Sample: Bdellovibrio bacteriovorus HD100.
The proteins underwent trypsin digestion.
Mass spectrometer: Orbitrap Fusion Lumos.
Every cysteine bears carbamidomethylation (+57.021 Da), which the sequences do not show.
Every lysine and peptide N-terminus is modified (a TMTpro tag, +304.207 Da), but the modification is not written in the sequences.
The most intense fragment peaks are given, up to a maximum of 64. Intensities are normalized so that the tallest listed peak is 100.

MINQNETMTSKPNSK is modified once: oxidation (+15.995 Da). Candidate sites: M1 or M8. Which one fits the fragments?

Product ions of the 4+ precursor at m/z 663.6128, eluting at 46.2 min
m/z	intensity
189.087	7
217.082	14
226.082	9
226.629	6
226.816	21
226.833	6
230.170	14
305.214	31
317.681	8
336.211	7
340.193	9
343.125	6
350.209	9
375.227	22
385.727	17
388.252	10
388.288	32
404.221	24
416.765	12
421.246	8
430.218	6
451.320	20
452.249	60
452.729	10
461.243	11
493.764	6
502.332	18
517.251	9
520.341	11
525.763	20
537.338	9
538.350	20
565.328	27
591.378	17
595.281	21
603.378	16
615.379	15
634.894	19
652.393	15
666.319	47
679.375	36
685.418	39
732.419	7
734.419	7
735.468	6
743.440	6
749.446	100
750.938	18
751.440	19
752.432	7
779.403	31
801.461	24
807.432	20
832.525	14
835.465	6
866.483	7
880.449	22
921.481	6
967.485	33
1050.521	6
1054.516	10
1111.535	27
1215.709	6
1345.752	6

Result: site M1, M(ox)INQNETMTSKPNSK. b1 at 452.249, b2 at 565.328 and b3 at 679.375 will fit M1 but will not fit M8.

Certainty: 0.99
Annotation: {"int(TS)": 189.087, "whole tag": 305.214, "y4++": 375.227, "y1": 451.320, "b1": 452.249, "y2-H2O": 520.341, "a2": 537.338, "y2": 538.350, "b2": 565.328, "y5++": 591.378, "b3-CH4SO": 615.379, "y6++": 634.894, "y3": 652.393, "b3": 679.375, "y7++": 685.418, "y4-NH3": 732.419, "b4-CH4SO": 743.440, "y4": 749.446, "y8++": 750.938, "y8++ isotope": 751.440, "int(MTSK)": 752.432, "y9++": 801.461, "b4": 807.432, "b5": 921.481, "b6": 1050.521}